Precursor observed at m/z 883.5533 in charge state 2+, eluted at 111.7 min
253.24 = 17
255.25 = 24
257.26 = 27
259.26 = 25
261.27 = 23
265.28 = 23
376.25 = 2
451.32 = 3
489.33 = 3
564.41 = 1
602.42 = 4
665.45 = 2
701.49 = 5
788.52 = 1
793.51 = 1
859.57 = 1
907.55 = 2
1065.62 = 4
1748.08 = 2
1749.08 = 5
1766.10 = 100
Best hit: (tmtpro)-ALLVSANQTLK(tmtpro)
Assignment confidence: 90%
PTMs: a TMTpro tag on the N-terminus and a TMTpro tag on K11 | Theoretical neutral mass: 1765.0959 Da | Explained intensity: 47% | Bonds covered: 10 of 10 | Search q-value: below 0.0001
Explained peaks: y1 at 451.32 | y2 at 564.41 | y3 at 665.45 | y4 at 793.51 | y5 at 907.55 | y7 at 1065.62 | b1 at 376.25 | b2 at 489.33 | b3 at 602.42 | b4 at 701.49 | b5 at 788.52 | b6 at 859.57 | p at 1766.10

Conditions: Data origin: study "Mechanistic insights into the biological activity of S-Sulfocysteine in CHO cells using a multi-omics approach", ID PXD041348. Organism(s): Cricetulus griseus. Proteolysis was carried out with trypsin. Analysis was carried out on timsTOF Pro.